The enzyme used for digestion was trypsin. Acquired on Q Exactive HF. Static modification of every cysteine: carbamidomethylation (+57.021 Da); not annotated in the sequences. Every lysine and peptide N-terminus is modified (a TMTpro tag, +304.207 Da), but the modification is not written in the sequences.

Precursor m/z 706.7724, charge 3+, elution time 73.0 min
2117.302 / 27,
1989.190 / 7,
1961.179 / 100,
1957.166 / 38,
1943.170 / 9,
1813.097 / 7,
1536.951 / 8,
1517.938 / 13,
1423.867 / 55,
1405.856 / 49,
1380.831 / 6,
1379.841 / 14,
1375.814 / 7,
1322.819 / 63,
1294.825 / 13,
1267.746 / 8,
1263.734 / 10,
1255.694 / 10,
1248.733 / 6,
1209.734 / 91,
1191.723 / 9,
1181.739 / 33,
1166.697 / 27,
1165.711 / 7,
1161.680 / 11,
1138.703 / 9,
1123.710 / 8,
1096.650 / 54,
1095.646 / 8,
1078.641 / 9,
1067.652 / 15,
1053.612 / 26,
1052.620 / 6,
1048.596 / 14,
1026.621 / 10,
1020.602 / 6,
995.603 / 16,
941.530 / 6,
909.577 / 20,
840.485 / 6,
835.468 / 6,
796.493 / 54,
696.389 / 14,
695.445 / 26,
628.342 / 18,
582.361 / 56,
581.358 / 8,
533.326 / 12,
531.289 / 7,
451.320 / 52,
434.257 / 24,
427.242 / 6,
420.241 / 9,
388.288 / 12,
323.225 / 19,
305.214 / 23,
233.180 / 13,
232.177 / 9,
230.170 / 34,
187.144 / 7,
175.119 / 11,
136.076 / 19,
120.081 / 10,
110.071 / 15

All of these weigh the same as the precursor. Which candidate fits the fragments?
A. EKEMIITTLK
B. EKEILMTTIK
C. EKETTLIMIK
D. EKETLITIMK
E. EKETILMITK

Answer: D
Matches among the b and y ions: 4 for A, 4 for B, 7 for C, 13 for D and 9 for E.

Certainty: 99%
Matched peaks: [(451.320, "y1"), (582.361, "y2"), (695.445, "y3"), (796.493, "y4"), (909.577, "y5"), (1123.710, "y7"), (434.257, "b1"), (995.603, "b3"), (1096.650, "b4"), (1209.734, "b5"), (1322.819, "b6"), (1423.867, "b7"), (1536.951, "b8"), (1078.641, "b4-H2O"), (1191.723, "b5-H2O"), (1405.856, "b7-H2O"), (1181.739, "a5"), (1294.825, "a6"), (305.214, "whole tag")]